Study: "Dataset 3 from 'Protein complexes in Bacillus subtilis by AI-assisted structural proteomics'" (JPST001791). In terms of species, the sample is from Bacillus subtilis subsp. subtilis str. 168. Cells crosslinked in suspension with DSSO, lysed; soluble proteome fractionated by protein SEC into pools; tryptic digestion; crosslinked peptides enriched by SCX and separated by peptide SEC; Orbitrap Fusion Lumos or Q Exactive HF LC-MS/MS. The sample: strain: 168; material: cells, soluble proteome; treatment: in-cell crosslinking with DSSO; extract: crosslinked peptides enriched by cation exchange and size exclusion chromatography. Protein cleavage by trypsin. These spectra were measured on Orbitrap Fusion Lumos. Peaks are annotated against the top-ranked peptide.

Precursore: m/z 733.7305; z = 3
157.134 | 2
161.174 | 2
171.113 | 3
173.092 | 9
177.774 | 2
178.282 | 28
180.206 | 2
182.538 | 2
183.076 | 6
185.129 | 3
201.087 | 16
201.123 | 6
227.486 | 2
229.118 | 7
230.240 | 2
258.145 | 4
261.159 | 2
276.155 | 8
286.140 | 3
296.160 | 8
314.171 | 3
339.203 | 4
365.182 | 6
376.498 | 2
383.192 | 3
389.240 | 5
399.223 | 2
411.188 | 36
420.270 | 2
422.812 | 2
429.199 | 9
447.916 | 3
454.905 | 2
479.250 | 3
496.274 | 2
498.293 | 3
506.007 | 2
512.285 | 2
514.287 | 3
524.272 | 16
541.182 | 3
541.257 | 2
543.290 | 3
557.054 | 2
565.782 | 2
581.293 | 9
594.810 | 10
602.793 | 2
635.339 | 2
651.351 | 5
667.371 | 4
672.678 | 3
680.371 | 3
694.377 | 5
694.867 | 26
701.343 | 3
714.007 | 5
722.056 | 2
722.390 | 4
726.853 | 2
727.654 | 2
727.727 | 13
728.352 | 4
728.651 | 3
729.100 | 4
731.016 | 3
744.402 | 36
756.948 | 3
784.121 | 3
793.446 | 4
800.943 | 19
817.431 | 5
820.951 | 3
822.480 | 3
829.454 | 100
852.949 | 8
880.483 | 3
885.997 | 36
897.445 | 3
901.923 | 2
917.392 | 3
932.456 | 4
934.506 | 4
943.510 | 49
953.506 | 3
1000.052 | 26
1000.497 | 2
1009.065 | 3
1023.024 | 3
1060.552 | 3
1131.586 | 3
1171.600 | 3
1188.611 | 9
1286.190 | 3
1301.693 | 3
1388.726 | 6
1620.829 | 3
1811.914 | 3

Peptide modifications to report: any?
No, none.

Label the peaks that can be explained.
y2+ +EK = 276.155, y3+ +I = 389.240, y7+ = 817.431, y8+ +D = 932.456, y9+ +K = 1060.552, y10+ +A = 1131.586, y11+ +G = 1188.611, y11++ = 594.810, y12+ +I = 1301.693, y12++ = 651.351, y13+ +S = 1388.726, y13++ = 694.867, y14++ +V = 744.402, y15++ +L = 800.943, y16++ +G = 829.454, y17++ +L = 885.997, y18++ +D = 943.510, y19++ +L = 1000.052, b2+ +EA = 201.087, b3+ +L = 314.171, b4+ +D = 429.199, y2-H2O+ = 258.145, y18-H2O++ = 934.506, b2-H2O+ = 183.076, b3-H2O+ = 296.160, b4-H2O+ = 411.188, b5-H2O+ = 524.272, b6-H2O+ = 581.293, b7-H2O+ = 694.377, b8-H2O+ = 793.446, b9-H2O+ = 880.483, b19-H2O++ = 953.506, a2+ = 173.092, precursor-H2O+++ = 727.727, int AL-CO = 157.134, int LG = 171.113, int AL = 185.129, int SI = 201.123, int LD = 229.118, int DLG = 286.140, int LDLG = 399.223

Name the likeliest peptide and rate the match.
EALDLGLVSIGAKDEAEVIEK
Match confidence: almost certain